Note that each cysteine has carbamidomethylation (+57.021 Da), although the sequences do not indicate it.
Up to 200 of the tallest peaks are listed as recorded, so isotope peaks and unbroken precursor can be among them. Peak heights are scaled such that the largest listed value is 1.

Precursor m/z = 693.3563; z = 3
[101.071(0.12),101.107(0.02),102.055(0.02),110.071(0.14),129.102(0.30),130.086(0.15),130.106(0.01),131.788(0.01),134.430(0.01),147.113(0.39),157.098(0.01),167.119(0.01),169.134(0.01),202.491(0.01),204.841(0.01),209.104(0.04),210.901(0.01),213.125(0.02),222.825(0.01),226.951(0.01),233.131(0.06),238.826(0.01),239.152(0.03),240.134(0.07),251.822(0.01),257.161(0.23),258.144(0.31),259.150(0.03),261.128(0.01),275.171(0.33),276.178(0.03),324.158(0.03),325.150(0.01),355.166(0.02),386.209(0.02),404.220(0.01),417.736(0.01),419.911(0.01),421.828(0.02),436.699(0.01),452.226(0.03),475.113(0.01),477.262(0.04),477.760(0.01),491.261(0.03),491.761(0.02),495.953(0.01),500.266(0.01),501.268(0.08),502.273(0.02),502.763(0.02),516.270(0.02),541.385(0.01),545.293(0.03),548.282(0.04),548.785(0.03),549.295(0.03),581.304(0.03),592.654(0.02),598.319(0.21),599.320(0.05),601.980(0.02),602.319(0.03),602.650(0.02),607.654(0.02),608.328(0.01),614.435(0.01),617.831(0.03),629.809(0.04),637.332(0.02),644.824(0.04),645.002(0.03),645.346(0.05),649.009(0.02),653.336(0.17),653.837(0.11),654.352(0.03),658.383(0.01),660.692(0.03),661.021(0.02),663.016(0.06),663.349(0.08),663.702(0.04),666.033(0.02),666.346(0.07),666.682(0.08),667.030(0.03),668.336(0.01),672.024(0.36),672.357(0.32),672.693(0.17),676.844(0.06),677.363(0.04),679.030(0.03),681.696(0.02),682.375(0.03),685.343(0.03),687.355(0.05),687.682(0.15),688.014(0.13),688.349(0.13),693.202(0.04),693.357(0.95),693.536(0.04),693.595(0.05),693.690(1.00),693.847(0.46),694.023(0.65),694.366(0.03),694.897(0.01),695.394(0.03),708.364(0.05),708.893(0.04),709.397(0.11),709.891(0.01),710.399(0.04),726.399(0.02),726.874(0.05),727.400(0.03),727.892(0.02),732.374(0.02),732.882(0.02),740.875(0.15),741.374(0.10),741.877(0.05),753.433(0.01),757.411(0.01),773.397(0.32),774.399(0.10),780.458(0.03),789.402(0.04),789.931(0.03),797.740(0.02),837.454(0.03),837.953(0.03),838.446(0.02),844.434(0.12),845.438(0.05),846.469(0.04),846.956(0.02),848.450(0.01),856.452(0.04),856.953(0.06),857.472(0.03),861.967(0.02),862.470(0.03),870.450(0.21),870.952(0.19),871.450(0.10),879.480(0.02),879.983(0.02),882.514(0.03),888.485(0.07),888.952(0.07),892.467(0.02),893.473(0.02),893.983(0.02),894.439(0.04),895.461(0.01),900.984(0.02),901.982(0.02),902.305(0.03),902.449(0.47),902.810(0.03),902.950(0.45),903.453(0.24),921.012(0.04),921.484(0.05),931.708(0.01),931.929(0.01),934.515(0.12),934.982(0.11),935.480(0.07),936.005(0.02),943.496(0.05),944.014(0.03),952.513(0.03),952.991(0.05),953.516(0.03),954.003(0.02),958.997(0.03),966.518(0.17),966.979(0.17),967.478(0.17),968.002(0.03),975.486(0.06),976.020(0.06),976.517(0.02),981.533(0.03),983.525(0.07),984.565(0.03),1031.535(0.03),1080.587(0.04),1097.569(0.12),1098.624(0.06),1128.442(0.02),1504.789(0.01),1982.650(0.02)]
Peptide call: M(ox)LQRIDAHNTRQPPEQK (secure, 99%)
Chemical formula: C86H144N30O28S; Calculated mass: 2077.0487 Da; Protein match: Ketohexokinase (KHK, P50053); Protein positions: 149-165; Order taken from the database: M1-L2, Q3-D6, T10-R11, P14-E15
What each peak is:
imm Q 101.07
imm K 101.11
imm E 102.06
imm H 110.07
y1-H2O 129.10
y1-NH3 130.09
y1-H2O isotope 130.11
y1 147.11
int. AH 209.10
a2 233.13
y2-H2O 257.16
y2-NH3 258.14
y2-NH3 isotope 259.15
b2 261.13
y2 275.17
int. PPE 324.16
y4 501.27
y4 isotope 502.27
y5 598.32
y5 isotope 599.32
y11-NH3++ 644.82
y11++ 653.34
y11++ isotope 653.84
b11-NH3++ 668.34
prec-CH4SO+++ 672.02
prec-CH4SO+++ isotope 672.36
prec-CH4SO+++ 2nd isotope 672.69
b11++ 676.84
prec-H2O+++ 687.36
prec-NH3+++ 687.68
prec-NH3+++ isotope 688.01
prec-NH3+++ 2nd isotope 688.35
prec+++ 693.36
prec+++ isotope 693.69
prec+++ 2nd isotope 694.02
y6-H2O 708.36
b6-CH4SO 709.40
b6-CH4SO isotope 710.40
b12++ 740.88
b12++ isotope 741.37
b12++ 2nd isotope 741.88
b6 773.40
b6 isotope 774.40
b13++ 789.40
b7 844.43
b7 isotope 845.44
b15++ 902.45
b15++ isotope 902.95
b15++ 2nd isotope 903.45
y8 983.53
b9-CH4SO 1031.54
y9 1097.57

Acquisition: The sample analysed here came from Homo sapiens. Peptides were produced with trypsin as the protease. Frag. method: HCD.